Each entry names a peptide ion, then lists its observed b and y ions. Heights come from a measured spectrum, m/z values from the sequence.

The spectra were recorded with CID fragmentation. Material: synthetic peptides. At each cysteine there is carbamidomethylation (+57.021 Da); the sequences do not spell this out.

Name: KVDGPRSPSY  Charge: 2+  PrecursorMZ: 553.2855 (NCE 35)
```text
- 182.081 | 3 y1
- 228.171 | 18 b2
- 269.113 | 4 y2
- 343.198 | 21 b3
- 366.166 | 20 y3
- 370.706 | 1 b7++
- 400.219 | 3 b4
- 419.233 | 5 b8++
- 439.704 | 3 y8++
- 453.198 | 5 y4
- 462.749 | 22 b9++
- 609.299 | 1 y5
- 653.373 | 7 b6
- 706.352 | 15 y6
- 740.405 | 15 b7
- 763.373 | 71 y7
- 878.400 | 100 y8
- 924.490 | 2 b9
- 977.469 | 1 y9
```

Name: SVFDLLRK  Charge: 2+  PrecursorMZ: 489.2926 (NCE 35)
```text
- 147.113 | 2 y1
- 187.108 | 11 b2
- 265.195 | 2 y4++
- 303.214 | 5 y2
- 322.708 | 1 y5++
- 334.176 | 2 b3
- 396.242 | 100 y6++
- 416.298 | 12 y3
- 445.777 | 6 y7++
- 449.203 | 7 b4
- 529.382 | 21 y4
- 562.287 | 2 b5
- 644.409 | 22 y5
- 791.477 | 56 y6
- 831.472 | 11 b7
```

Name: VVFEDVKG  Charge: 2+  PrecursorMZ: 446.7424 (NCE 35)
```text
- 199.144 | 29 b2
- 204.134 | 1 y2
- 303.203 | 8 y3
- 346.213 | 3 b3
- 347.674 | 8 y6++
- 397.208 | 1 y7++
- 409.226 | 6 b7++
- 418.230 | 5 y4
- 475.255 | 1 b4
- 547.272 | 6 y5
- 590.282 | 7 b5
- 689.350 | 4 b6
- 694.341 | 100 y6
- 793.409 | 3 y7
```

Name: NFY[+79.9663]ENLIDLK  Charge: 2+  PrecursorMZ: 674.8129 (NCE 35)
```text
- 260.197 | 18 y2
- 262.119 | 15 b2
- 358.221 | 2 y6++
- 375.224 | 45 y3
- 488.308 | 28 y4
- 505.148 | 11 b3
- 544.257 | 5 y8++
- 601.392 | 12 y5
- 617.791 | 42 y9++
- 634.191 | 8 b4
- 715.435 | 16 y6
- 748.234 | 4 b5
- 844.477 | 40 y7
- 861.318 | 17 b6
- 974.402 | 18 b7
- 1087.507 | 100 y8
- 1089.429 | 16 b8
- 1202.513 | 8 b9
- 1234.576 | 1 y9
```

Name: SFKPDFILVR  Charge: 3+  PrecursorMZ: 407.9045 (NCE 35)
```text
- 175.119 | 2 y1
- 194.139 | 6 y3++
- 235.108 | 10 b2
- 250.681 | 14 y4++
- 274.187 | 28 y2
- 288.145 | 9 b5++
- 324.216 | 7 y5++
- 361.679 | 21 b6++
- 363.203 | 6 b3
- 381.729 | 3 y6++
- 387.271 | 100 y3
- 418.221 | 15 b7++
- 430.255 | 5 y7++
- 460.255 | 3 b4
- 474.763 | 6 b8++
- 494.303 | 73 y8++
- 500.355 | 18 y4
- 567.837 | 11 y9++
- 575.282 | 7 b5
- 647.424 | 5 y5
- 722.351 | 36 b6
- 835.435 | 9 b7
```